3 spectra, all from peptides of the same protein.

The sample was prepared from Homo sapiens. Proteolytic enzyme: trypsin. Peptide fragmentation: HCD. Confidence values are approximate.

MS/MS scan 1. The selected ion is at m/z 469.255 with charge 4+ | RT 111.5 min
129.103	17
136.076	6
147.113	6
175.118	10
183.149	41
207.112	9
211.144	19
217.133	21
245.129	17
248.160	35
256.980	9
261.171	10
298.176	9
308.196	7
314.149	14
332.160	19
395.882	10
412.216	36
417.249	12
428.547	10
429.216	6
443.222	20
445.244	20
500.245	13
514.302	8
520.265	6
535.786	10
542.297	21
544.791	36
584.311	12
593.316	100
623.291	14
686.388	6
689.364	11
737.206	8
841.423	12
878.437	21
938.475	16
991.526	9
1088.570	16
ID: FSPIPFPPLSYKHDTK (almost certain, 98%)
Labelled peaks:
* 129.103 = y1-H2O
* 136.076 = Y immonium
* 147.113 = y1
* 183.149 = PI-CO internal
* 207.112 = a2
* 211.144 = PI internal
* 217.133 = PF-CO internal
* 245.129 = PF internal
* 248.160 = y2
* 298.176 = SPI internal
* 308.196 = PIP internal
* 314.149 = b3-H2O
* 332.160 = b3
* 395.882 = y10^3
* 417.249 = a4
* 445.244 = b4
* 500.245 = y4
* 514.302 = a5
* 535.786 = y9-H2O^2
* 542.297 = b5
* 544.791 = y9^2
* 584.311 = y10-H2O^2
* 593.316 = y10^2
* 686.388 = PPLSYK internal
* 689.364 = b6
* 878.437 = y7
* 991.526 = y8
* 1088.570 = y9

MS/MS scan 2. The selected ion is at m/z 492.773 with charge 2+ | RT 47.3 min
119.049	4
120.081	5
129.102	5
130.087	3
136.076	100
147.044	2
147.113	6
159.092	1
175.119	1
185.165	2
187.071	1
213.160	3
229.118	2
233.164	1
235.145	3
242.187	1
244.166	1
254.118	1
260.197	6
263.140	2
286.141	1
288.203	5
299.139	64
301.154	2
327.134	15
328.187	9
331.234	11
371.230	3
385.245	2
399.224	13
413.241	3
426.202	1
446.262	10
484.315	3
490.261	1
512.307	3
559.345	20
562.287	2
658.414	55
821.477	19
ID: YYVLN(deam)ALK (almost certain, 99%)
Labelled peaks:
* 129.102 = y1-H2O
* 130.087 = y1-NH3
* 136.076 = Y immonium
* 147.113 = y1
* 185.165 = VL-CO internal
* 187.071 = N(deam)A internal
* 213.160 = VL internal
* 229.118 = LN(deam) internal
* 235.145 = YV-CO internal
* 242.187 = y2-H2O
* 260.197 = y2
* 263.140 = YV internal
* 299.139 = a2
* 327.134 = b2
* 328.187 = VLN(deam) internal
* 331.234 = y3
* 399.224 = VLN(deam)A internal
* 413.241 = LN(deam)AL internal
* 426.202 = b3
* 446.262 = y4
* 559.345 = y5
* 658.414 = y6
* 821.477 = y7

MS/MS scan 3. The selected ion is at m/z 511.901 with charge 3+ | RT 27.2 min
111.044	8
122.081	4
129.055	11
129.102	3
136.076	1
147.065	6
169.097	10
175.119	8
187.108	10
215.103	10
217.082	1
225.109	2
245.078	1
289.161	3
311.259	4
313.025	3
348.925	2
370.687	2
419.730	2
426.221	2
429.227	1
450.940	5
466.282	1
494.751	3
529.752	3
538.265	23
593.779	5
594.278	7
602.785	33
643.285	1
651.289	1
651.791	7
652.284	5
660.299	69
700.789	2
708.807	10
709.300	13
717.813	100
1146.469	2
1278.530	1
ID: VDDESMQRFHNR (almost certain, 99%)
Labelled peaks:
* 175.119 = y1
* 187.108 = a2
* 215.103 = b2
* 217.082 = ES internal
* 245.078 = DE internal
* 289.161 = y2
* 426.221 = y3
* 429.227 = y6^2
* 494.751 = y7^2
* 529.752 = y8-NH3^2
* 538.265 = y8^2
* 593.779 = y9-H2O^2
* 594.278 = y9-NH3^2
* 602.785 = y9^2
* 651.289 = y10-H2O^2
* 651.791 = y10-NH3^2
* 660.299 = y10^2
* 708.807 = y11-H2O^2
* 709.300 = y11-NH3^2
* 717.813 = y11^2

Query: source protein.
Pre-mRNA-processing-splicing factor 8 (PRPF8, Q6P2Q9).